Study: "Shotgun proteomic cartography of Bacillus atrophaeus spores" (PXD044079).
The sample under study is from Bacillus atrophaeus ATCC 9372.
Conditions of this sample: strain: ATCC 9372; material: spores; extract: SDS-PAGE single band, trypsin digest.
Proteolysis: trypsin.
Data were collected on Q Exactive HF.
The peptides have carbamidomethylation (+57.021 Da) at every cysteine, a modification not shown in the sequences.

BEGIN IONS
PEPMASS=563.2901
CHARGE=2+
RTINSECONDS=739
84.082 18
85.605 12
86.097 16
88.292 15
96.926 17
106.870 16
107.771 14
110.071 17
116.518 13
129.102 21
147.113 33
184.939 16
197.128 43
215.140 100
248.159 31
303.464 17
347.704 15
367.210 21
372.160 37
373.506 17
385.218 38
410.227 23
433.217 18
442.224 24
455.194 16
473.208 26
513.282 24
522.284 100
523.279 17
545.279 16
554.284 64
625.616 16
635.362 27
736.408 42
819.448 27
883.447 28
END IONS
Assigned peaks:
y1	147.11
y2	248.16
y3	385.22
y4	522.28
y5	635.36
y6	736.41
y7	883.45
y7^2	442.22
y1-18	129.10
y3-18	367.21
y7-64	819.45
y7-64^2	410.23
y7-18^2	433.22
b3-18	372.16
b4-18	473.21
a2	215.14
prec-18^2	554.28
imm. K-17	84.08
imm. L/I	86.10
imm. H	110.07
Leading candidate: EIM(+15.99)TLHHTK
How sure: almost certain, 99%
PTMs: oxidation on M3
Chemical formula: C48H80N14O15S
Theoretical neutral mass: 1124.5648 Da
Precursor mass error: +0.7 ppm
Cleavages seen: 7 of 8
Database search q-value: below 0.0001
Organism: Bacillus atrophaeus
Precursor neutral mass: 1124.566 Da
Residues the ladder does not order: E1-I2